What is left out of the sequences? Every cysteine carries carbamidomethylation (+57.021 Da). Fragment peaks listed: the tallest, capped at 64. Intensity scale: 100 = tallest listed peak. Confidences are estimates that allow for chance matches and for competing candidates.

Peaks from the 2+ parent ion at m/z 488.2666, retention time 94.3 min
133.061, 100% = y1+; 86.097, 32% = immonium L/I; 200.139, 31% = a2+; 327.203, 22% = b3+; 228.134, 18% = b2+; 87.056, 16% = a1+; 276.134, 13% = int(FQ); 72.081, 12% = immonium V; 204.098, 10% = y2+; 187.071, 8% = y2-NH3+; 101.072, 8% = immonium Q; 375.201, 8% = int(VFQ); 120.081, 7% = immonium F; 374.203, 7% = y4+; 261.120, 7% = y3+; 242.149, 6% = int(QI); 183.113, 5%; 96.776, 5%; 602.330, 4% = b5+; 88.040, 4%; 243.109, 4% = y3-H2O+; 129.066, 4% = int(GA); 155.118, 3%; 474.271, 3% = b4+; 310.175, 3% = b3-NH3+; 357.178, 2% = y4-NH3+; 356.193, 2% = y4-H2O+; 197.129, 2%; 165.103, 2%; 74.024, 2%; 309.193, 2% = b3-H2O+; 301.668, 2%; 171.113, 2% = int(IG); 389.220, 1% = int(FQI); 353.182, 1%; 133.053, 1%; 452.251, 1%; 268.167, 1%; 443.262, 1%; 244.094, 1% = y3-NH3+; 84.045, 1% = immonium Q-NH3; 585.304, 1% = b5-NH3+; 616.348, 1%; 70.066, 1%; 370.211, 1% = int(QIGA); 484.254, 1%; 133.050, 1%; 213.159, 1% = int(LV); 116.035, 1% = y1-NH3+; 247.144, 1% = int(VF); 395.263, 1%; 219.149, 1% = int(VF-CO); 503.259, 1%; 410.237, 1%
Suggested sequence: NLVFQIGAN [0.99]
PTMs: none | Formula: C44H70N12O13 | Mass error: +0.1 ppm | Bonds covered: 7 of 8 | Protein match: Flagellin (hag, P02968) | Position in protein: 154-162 | Organism: Bacillus subtilis | Measured neutral mass: 974.519 Da | Order taken from the database: N1-L2

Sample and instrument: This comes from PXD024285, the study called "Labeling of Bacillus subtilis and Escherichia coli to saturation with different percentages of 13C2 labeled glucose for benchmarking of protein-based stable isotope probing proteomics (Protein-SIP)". Organisms in this study: Escherichia coli and Bacillus subtilis subsp. subtilis 6051-HGW. Conditions of this sample: strain: ATCC 6051; material: cells; medium: Bacillus minimal medium with glucose; treatment: glucose-2-13C labeling; dose: 0% 13C2 glucose (natural abundance). Proteins were cut into peptides with trypsin. The spectra come from Q Exactive Plus, and fragmentation was by HCD.